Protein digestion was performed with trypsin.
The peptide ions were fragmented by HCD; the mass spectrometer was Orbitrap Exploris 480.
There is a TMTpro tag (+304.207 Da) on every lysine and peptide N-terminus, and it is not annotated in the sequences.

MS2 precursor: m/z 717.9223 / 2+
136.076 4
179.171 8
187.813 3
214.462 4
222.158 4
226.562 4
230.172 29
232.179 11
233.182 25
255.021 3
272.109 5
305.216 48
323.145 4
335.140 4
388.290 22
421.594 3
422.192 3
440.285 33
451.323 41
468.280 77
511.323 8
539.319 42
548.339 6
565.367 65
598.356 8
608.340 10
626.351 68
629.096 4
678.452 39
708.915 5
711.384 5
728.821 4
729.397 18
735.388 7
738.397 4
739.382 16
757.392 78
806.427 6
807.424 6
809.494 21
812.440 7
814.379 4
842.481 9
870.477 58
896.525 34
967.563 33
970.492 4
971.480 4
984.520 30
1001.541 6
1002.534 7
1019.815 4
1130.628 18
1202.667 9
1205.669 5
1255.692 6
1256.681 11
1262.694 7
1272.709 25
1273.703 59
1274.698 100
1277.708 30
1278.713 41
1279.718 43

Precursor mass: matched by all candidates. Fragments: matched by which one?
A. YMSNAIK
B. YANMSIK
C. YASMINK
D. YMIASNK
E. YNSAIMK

Option C: YASMINK. Totals of matched b and y ions: 4 for A, 6 for B, 12 for C, 6 for D and 4 for E.

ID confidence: 0.99
Marked peaks: y1 +K at 451.323 | y2 +N at 565.367 | y3 +I at 678.452 | y4 +M at 809.494 | y5 +S at 896.525 | y6 +A at 967.563 | b1 +Y at 468.280 | b2 +A at 539.319 | b3 +S at 626.351 | b4 +M at 757.392 | b5 +I at 870.477 | b6 +N at 984.520 | y2-NH3 at 548.339 | b3-H2O at 608.340 | b4-H2O at 739.382 | a1 at 440.285 | a2 at 511.323 | a3 at 598.356 | a4 at 729.397 | a5 at 842.481 | parent-H2O²⁺ at 708.915 | imm Y at 136.076 | cleaved tag at 305.216